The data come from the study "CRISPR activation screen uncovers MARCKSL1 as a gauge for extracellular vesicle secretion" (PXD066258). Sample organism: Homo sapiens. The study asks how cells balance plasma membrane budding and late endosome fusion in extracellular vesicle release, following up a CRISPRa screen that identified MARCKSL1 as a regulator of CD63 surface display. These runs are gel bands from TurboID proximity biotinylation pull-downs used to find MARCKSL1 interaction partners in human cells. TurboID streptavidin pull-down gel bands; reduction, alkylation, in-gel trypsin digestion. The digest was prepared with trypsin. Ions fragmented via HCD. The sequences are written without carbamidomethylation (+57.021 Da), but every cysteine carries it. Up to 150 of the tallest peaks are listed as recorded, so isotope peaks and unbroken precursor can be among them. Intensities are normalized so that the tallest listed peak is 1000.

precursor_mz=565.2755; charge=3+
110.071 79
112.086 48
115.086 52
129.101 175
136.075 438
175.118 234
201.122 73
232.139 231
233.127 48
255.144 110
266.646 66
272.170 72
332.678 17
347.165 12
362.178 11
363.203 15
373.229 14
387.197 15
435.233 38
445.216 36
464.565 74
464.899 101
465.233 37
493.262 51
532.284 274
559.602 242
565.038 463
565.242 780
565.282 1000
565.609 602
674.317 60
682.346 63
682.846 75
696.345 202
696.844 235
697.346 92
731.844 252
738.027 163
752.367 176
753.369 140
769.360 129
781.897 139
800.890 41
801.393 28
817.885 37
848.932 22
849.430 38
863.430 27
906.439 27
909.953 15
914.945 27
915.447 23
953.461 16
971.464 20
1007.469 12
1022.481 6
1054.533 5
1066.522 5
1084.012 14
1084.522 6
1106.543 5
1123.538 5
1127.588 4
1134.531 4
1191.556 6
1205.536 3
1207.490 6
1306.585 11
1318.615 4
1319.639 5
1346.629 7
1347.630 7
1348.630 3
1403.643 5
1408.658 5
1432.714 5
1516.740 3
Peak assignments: immonium R-NH3 at 112.09, immonium Y at 136.08, y_1+ at 175.12, y_2+ at 232.14, y_3+ at 347.17, y_6++ at 362.18, b_3+ at 387.20, int TLSY at 465.23, parent-NH3+++ at 559.60, b_13++ at 731.84, y_14++ at 769.36, y_8-NH3+ at 906.44, b_9-H2O+ at 953.46, b_9+ at 971.46, a_10+ at 1106.54, b_10+ at 1134.53, b_11+ at 1191.56
Best hit: RTEEGPTLSYGRDGR
Certainty: 99%
Other possibilities: none in contention
Mods: none
Formula: C69H112N24O26
Precursor error: -7.8 ppm
Backbone bonds with an ion: 8 of 14
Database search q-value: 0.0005
From protein: Matrin-3 (MATR3, P43243)
Neutral mass: 1692.805 Da
Residues the ladder does not order: T2-E3, E4-S9